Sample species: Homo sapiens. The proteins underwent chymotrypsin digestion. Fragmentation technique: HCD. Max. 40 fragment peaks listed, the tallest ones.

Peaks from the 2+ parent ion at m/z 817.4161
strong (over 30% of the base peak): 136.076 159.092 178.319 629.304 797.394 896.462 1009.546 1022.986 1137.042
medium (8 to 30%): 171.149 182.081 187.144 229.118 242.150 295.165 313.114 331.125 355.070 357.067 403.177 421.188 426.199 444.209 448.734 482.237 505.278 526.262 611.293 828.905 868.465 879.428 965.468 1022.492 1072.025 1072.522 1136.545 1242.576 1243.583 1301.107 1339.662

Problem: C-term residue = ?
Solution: Tyrosine, Y.

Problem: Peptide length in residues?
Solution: Its length is 15 residues.

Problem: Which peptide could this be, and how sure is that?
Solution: {"SGVHTFPAVLQSDLY": 0.99}

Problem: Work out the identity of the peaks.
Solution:
m/z 136.076: imm(Y)
m/z 182.081: y1
m/z 295.165: y2
m/z 313.114: internal QSD-H2O
m/z 331.125: internal QSD
m/z 444.209: internal LQSD
m/z 448.734: b9^2
m/z 482.237: b5
m/z 505.278: b10^2
m/z 611.293: b6-H2O
m/z 629.304: b6
m/z 797.394: b8
m/z 868.465: a9
m/z 896.462: b9
m/z 1009.546: b10
m/z 1339.662: b13

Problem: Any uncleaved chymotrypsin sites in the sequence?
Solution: It contains 2, located after L10 and L14.

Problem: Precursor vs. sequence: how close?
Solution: Expected m/z 817.4147; deviation +1.8 ppm.

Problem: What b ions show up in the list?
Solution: b5, b6, b8, b9, b10 and b13.